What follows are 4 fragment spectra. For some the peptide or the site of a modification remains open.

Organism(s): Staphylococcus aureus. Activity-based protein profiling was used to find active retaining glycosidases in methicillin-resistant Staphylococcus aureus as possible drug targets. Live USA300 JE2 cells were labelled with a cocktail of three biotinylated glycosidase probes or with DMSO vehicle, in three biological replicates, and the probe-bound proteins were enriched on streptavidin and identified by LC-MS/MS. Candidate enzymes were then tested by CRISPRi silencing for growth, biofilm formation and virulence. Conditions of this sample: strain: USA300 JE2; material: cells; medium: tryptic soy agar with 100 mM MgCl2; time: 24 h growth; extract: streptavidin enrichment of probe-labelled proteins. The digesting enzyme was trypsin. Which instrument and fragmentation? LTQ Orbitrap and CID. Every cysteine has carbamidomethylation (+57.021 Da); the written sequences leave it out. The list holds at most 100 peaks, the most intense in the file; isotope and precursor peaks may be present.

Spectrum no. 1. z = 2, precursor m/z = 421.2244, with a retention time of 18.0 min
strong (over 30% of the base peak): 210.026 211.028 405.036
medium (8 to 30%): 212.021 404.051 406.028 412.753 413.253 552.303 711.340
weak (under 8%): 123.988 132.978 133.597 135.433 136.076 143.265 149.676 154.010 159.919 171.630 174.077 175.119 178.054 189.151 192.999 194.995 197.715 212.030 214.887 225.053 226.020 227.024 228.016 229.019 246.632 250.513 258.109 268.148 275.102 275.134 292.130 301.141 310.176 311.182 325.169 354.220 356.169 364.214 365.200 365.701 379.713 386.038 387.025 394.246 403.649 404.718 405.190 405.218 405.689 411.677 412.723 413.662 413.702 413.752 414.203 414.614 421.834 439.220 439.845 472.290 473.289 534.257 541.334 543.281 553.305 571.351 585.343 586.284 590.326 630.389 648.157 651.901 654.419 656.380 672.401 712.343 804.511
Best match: not identified

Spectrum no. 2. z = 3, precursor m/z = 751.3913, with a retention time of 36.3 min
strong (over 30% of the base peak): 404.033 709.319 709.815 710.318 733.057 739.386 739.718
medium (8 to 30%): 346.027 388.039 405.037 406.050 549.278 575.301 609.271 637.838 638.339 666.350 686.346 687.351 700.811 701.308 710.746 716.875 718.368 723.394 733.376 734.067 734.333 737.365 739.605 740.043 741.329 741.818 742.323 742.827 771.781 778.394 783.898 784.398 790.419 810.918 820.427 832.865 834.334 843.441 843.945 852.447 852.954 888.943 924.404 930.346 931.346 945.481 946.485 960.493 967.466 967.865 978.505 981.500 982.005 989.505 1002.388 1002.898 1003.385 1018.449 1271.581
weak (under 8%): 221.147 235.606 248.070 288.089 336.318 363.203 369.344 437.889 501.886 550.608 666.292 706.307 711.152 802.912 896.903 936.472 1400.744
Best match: FIKDDAVISADVGTATVWSTR
Est. probability: 0.70
Interpreted peaks: 363.203 is y3; 549.278 is y4; 820.427 is y7; 978.505 is y9; 637.838 is b12^2; 666.350 is b13^2; 716.875 is b14^2; 802.912 is b16^2; 852.447 is b17^2; 945.481 is b18^2; 960.493 is y9-18; 843.441 is b17-18^2; 936.472 is b18-18^2; 638.339 is b12^2 13C; 843.945 is b17-18^2 13C; 852.954 is b17^2 13C

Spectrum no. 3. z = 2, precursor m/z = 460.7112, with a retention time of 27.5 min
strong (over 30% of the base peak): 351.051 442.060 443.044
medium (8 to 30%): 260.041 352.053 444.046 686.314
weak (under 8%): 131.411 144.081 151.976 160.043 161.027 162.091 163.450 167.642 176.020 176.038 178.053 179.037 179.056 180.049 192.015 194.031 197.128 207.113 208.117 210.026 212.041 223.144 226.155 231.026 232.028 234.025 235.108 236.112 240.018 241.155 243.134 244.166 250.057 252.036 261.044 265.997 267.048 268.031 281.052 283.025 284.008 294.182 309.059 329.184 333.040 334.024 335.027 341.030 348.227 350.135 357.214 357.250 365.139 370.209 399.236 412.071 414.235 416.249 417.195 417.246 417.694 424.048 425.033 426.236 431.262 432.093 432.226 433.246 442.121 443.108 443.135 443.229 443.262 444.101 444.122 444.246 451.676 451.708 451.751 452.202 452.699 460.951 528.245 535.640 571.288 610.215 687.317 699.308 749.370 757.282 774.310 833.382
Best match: unknown

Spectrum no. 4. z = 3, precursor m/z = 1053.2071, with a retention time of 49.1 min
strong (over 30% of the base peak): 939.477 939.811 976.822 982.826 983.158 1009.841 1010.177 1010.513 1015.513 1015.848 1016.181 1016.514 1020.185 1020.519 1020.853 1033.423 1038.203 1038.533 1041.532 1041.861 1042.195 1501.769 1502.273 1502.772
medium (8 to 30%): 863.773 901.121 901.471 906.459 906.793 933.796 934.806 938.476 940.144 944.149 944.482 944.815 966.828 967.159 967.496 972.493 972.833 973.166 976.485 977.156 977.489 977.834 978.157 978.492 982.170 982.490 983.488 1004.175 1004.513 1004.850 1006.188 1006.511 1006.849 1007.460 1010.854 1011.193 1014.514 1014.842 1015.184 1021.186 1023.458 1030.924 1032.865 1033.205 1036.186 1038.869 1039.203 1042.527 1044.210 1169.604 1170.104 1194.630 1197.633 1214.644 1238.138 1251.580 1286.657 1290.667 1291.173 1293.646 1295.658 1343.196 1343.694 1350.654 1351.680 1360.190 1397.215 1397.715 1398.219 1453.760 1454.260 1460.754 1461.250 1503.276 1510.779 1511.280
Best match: no confident match